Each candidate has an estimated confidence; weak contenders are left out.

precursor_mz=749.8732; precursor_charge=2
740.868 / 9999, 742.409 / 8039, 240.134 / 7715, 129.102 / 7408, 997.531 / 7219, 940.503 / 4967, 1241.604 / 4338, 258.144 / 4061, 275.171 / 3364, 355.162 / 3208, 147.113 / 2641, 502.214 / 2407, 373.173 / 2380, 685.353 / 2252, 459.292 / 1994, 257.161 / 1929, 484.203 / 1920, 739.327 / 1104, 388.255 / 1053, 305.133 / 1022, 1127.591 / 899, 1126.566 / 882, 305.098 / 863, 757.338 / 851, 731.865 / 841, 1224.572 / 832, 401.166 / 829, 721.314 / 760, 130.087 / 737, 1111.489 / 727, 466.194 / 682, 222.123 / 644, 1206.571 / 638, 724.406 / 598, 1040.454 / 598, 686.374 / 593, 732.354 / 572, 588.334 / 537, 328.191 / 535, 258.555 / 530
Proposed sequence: EKDEGPTPGEAIQK, probability 99%
Elemental formula: C63H103N17O25 | Calculated monoisotopic mass: 1497.7311 Da | Mass error: +0.5 ppm | Bond coverage: 11 of 13 | From protein: Charged multivesicular body protein 4b (PSYICH_LOCUS11995, A0A9P0D8J9) | Location: 12-25 | Organism: Psylliodes chrysocephalus | Observed mass: 1497.732 Da | Residues whose order the peaks leave open: P6-T7, P8-G9
Peak identities:
740.868 / 9999 precursor-H2O++, 742.409 / 8039 y7, 240.134 / 7715 b2-H2O, 129.102 / 7408 y1-H2O, 997.531 / 7219 y10, 940.503 / 4967 y9, 1241.604 / 4338 y12, 258.144 / 4061 b2, 275.171 / 3364 y2, 355.162 / 3208 b3-H2O, 147.113 / 2641 y1, 502.214 / 2407 b4, 373.173 / 2380 b3, 685.353 / 2252 y13++, 459.292 / 1994 y4, 257.161 / 1929 y2-H2O, 484.203 / 1920 b4-H2O, 739.327 / 1104 b7-H2O, 388.255 / 1053 y3, 305.133 / 1022 ?, 1127.591 / 899 ?, 1126.566 / 882 y11, 305.098 / 863 ?, 757.338 / 851 b7, 731.865 / 841 ?, 1224.572 / 832 b12, 401.166 / 829 ?, 721.314 / 760 ?, 130.087 / 737 y1-NH3, 1111.489 / 727 b11, 466.194 / 682 ?, 222.123 / 644 ?, 1206.571 / 638 b12-H2O, 724.406 / 598 y7-H2O, 1040.454 / 598 b10, 686.374 / 593 ?, 732.354 / 572 ?, 588.334 / 537 y5, 328.191 / 535 ?, 258.555 / 530 ?

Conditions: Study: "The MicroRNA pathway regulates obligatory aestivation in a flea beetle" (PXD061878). The biological material was derived from Psylliodes chrysocephalus. Sample details: material: whole body, adult females (pool of 4). The protease used was trypsin. Measured on Q Exactive (HCD).